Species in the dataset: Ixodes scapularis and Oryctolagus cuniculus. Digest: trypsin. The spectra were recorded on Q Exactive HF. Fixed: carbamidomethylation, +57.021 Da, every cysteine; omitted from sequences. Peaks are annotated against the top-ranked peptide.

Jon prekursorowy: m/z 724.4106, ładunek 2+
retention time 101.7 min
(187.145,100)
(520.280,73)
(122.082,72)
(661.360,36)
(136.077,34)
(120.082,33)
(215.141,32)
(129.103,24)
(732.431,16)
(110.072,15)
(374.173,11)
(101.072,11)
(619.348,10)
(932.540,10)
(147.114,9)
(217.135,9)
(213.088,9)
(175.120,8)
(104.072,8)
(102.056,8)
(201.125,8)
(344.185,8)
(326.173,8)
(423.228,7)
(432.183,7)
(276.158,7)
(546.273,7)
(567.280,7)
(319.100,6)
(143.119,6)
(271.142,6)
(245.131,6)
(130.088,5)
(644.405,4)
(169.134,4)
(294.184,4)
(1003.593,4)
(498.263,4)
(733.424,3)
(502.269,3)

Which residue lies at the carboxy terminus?
K, lysine.

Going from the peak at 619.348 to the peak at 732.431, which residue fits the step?
The difference is 113.083, which corresponds to leucine or isoleucine (L/I), residue mass 113.084.

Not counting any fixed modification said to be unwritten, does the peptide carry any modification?
None.

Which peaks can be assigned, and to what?
a_2 187.145
y_4 520.280
Imm-F 120.082
b_2 215.141
y_1-18 129.103
y_6 732.431
internal PFE 374.173
y_5 619.348
y_8 932.540
y_1 147.114
internal PF-28 217.135
Imm-E 102.056
internal SI 201.125
b_3 344.185
b_3-18 326.173
y_3 423.228
y_2 276.158
internal PF 245.131
y_1-17 130.088
y_9 1003.593
b_5-18 498.263
y_4-18 502.269

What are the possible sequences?
* TIETASILVPFEK - firm

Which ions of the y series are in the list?
y1, y2, y3, y4, y5, y6, y8 and y9.

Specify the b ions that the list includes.
b2 and b3.